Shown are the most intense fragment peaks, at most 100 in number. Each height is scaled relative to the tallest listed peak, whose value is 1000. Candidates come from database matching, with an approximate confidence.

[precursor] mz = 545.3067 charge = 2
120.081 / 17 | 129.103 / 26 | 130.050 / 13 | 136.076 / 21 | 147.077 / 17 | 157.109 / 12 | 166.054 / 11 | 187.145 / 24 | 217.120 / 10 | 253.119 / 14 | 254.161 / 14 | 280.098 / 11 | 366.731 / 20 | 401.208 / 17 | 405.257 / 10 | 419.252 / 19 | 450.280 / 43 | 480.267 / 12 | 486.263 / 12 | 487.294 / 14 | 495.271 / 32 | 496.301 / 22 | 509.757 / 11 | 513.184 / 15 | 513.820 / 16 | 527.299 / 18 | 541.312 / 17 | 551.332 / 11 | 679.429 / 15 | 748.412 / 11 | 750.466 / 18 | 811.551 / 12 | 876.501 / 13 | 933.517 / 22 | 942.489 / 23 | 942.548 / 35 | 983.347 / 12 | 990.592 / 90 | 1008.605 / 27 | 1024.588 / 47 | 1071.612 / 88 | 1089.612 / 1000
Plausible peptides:
1. RPPVTKASSF: 0.90
Formula: C49H80N14O14
Monoisotopic mass: 1088.5978 Da
Error: +0.9 ppm
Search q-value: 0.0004
Taxon: Homo sapiens
Precursor neutral mass: 1088.599 Da
Stretches of unproven order: P3-V4, S9-F10
Peak assignments: 1089.612 is parent+; 450.280 is b4+; 933.517 is y9+; 366.731 is b7-H2O++; 419.252 is b8++; 750.466 is b7+; 120.081 is imm F; 679.429 is b6+; 254.161 is b2+; 253.119 is y2+; 551.332 is b5+

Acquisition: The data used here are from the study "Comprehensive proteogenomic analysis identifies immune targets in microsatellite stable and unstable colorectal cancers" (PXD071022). Biological source: Homo sapiens. Digestion enzyme: none used. Analysis was carried out on Orbitrap Ascend.